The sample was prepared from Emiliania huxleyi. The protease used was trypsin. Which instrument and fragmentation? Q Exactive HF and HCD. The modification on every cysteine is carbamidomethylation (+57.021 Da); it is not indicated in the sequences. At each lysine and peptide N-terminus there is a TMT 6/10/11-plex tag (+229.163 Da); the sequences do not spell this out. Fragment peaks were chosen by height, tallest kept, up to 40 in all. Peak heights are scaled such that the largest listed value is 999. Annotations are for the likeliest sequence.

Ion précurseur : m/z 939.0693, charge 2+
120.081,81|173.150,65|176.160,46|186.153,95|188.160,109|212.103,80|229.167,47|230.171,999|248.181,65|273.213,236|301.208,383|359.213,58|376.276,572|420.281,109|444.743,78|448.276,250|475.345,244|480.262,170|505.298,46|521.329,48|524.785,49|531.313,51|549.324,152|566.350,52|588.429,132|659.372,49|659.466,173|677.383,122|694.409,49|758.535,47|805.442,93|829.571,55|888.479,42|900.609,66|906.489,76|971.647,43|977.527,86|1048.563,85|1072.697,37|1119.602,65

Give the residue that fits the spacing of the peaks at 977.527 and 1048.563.
The distance between the peaks is 71.036, which fits the residue mass of alanine (A), 71.037.

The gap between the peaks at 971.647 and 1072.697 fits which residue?
For a gap of 101.050, the match is threonine (T), with residue mass 101.048.

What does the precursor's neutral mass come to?
1876.124 Da, which is the difference m/z − 1.00728 multiplied by 2.

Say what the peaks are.
376.276 [y1 +K], 475.345 [y2 +V], 588.429 [y3 +L], 659.466 [y4 +A], 758.535 [y5 +V], 829.571 [y6 +A], 900.609 [y7 +A], 971.647 [y8 +A], 1072.697 [y9 +T], 301.208 [b1 +A], 448.276 [b2 +F], 549.324 [b3 +T], 677.383 [b4 +Q], 805.442 [b5 +Q], 906.489 [b6 +T], 977.527 [b7 +A], 1048.563 [b8 +A], 1119.602 [b9 +A], 531.313 [b3-H2O], 659.372 [b4-H2O], 888.479 [b6-H2O], 273.213 [a1], 420.281 [a2], 521.329 [a3], 120.081 [imm(F)], 230.171 [tag ion]

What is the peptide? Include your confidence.
AFTQQTAAAVALVK
Certainty: 99%

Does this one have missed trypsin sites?
Missed sites: 0.

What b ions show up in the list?
b1, b2, b3, b4, b5, b6, b7, b8 and b9.

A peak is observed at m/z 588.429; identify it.
m/z 588.429 = y3; the last 3 residues (LVK), charge 1+.

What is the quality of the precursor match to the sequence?
From the calculated m/z, 939.0667, an error of +2.8 ppm follows.